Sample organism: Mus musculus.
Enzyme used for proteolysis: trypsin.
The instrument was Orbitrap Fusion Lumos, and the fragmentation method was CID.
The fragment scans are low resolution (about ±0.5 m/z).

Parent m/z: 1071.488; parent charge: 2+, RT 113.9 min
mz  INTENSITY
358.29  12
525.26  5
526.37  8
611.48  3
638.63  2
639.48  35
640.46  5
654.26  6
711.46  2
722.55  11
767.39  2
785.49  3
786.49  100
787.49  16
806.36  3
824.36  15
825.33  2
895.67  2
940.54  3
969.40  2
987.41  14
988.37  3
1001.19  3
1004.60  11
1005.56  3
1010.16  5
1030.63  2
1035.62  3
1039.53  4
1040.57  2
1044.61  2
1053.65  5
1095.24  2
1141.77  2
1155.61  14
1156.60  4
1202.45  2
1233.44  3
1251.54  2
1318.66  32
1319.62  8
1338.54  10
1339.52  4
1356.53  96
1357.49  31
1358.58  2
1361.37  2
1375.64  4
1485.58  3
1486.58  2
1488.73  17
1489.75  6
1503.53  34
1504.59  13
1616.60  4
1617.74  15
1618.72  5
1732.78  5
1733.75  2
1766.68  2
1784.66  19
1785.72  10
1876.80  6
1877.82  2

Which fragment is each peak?
- y(5), 525.26
- y(6) +E, 654.26
- y(7) +L, 767.39
- y(8) +G, 824.36
- y(9) +Y, 987.41
- y(11) +QS, 1202.45
- y(13) +PG, 1356.53
- y(14) +M(+15.99), 1503.53
- y(15) +I, 1616.60
- y(17) +PA, 1784.66
- b(1) +(+229.16)-Q, 358.29
- b(3) +PA, 526.37
- b(4) +I, 639.48
- b(5) +M(+15.99), 786.49
- b(7) +PG, 940.54
- b(9) +QS, 1155.61
- b(10) +Y, 1318.66
- b(11) +G, 1375.64
- b(12) +L, 1488.73
- b(13) +E, 1617.74
- b(14) +D, 1732.78
- b(16) +GS, 1876.80
- y(8)-H2O, 806.36
- y(9)-H2O, 969.40
- y(13)-H2O, 1338.54
- y(14)-H2O, 1485.58
- a(4), 611.48
- b(4) isotope, 640.46
- b(5) isotope, 787.49
- y(8) isotope, 825.33
- y(9) isotope, 988.37
- b(9) isotope, 1156.60
- b(10) isotope, 1319.62
- y(13) isotope, 1357.49
- b(12) isotope, 1489.75
- y(14) isotope, 1504.59
- b(13) isotope, 1618.72
- b(14) isotope, 1733.75
- y(17) isotope, 1785.72
- b(16) isotope, 1877.82

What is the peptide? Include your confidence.
(+229.16)-QPAIM(+15.99)PGQSYGLEDGSC(+57.02)S
Conf.: very high, 99%

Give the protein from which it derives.
Heterogeneous nuclear ribonucleoprotein L (Hnrnpl, Q8R081), residues 453 to 470.

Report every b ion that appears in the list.
b1, b3, b4, b5, b7, b9, b10, b11, b12, b13, b14 and b16.